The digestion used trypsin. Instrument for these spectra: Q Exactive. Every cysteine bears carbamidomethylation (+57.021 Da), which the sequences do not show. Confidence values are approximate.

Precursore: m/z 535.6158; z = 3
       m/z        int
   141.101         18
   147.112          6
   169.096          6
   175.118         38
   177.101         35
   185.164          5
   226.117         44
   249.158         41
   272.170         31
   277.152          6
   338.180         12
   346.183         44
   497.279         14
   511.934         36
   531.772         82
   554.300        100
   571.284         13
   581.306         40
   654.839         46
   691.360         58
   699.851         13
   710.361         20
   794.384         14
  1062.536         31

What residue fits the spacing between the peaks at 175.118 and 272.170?
Gap of 97.052 observed, consistent with residue mass 97.053 for proline (P).

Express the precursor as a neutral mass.
1603.826 Da, which is the difference m/z − 1.00728 multiplied by 3.

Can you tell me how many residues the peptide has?
16 residues.

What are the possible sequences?
APQFVGGGTVHGPQPR
Reliability: 0.99

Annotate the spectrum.
141.101 -> a2+ | 169.096 -> b2+ | 175.118 -> y1+ | 226.117 -> int(PQ) | 272.170 -> y2+ | 338.180 -> int(TVH) | 346.183 -> y6++ | 497.279 -> y4+ | 511.934 -> y15+++ | 531.772 -> y11++ | 554.300 -> y5+ | 581.306 -> y12++ | 654.839 -> y13++ | 691.360 -> y6+ | 710.361 -> y14-NH3++ | 1062.536 -> y11+